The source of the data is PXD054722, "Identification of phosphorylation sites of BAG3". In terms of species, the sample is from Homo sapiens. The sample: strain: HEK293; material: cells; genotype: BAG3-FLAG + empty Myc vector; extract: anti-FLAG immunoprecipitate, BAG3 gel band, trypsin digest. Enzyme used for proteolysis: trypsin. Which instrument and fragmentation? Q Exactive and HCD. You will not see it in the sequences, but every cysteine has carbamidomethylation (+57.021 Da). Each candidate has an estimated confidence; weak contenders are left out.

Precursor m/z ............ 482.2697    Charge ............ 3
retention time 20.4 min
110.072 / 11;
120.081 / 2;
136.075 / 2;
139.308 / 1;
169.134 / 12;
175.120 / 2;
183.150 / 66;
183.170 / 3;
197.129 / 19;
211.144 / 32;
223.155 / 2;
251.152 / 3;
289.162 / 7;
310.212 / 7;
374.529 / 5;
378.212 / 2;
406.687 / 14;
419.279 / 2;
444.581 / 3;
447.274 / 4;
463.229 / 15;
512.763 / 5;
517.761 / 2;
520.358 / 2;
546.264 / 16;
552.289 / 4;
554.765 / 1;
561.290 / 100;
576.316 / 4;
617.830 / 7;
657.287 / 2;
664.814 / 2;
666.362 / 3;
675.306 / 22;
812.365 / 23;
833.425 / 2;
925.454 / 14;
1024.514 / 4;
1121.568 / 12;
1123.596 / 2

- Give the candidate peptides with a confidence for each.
  IPIPVLHEGAENR
P(correct): 0.99

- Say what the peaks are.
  {"110.07": "immonium H", "169.13": "internal PV-CO", "175.12": "y(1)+", "183.15": "a(2)+", "197.13": "internal PV", "211.14": "b(2)+", "223.16": "internal LH-CO", "251.15": "internal LH", "289.16": "y(2)+", "310.21": "internal IPV", "374.53": "y(10)+++", "406.69": "y(7)++", "447.27": "internal PVLH", "463.23": "y(8)++", "512.76": "y(9)++", "546.26": "y(5)+", "552.29": "y(10)-H2O++", "561.29": "y(10)++", "576.32": "internal PVLHE", "617.83": "y(11)++", "666.36": "y(12)++", "675.31": "y(6)+", "812.37": "y(7)+", "925.45": "y(8)+", "1024.51": "y(9)+", "1121.57": "y(10)+"}